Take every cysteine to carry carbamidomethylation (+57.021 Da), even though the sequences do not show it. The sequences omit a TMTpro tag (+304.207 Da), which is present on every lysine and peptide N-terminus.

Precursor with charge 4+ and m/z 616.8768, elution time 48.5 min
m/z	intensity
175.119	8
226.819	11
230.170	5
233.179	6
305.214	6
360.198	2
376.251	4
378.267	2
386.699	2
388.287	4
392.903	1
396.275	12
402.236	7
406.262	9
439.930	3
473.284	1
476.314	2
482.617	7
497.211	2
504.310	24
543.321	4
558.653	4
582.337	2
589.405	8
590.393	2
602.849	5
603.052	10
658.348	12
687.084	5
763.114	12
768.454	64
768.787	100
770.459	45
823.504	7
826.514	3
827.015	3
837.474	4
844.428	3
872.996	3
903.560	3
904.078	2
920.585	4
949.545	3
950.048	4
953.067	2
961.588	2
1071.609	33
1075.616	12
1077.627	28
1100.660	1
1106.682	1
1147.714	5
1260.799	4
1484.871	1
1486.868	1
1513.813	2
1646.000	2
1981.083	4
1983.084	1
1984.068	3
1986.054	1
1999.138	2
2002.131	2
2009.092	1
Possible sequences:
#1 THDNKLQVEAIKR [99%]
Formula: C90[13C]21H189N25[15N]6O30; Backbone bonds with an ion: 11 of 12; Order not fixed by the main ion series: I11-K12
Marked peaks:
m/z 175.119: y1
m/z 396.275: y4++
m/z 920.585: y5
m/z 1147.714: y7
m/z 1260.799: y8
m/z 904.078: y10++
m/z 603.052: y10+++
m/z 961.588: y11++
m/z 687.084: y12+++
m/z 406.262: b1
m/z 543.321: b2
m/z 658.348: b3
m/z 386.699: b4++
m/z 602.849: b5++
m/z 402.236: b5+++
m/z 439.930: b6+++
m/z 482.617: b7+++
m/z 837.474: b9++
m/z 558.653: b9+++
m/z 872.996: b10++
m/z 582.337: b10+++
m/z 590.393: y2-NH3
m/z 903.560: y5-NH3
m/z 953.067: y11-NH3++
m/z 378.267: a1
m/z 305.214: whole tag

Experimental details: The proteins underwent trypsin digestion. The instrument used was Orbitrap Fusion Lumos.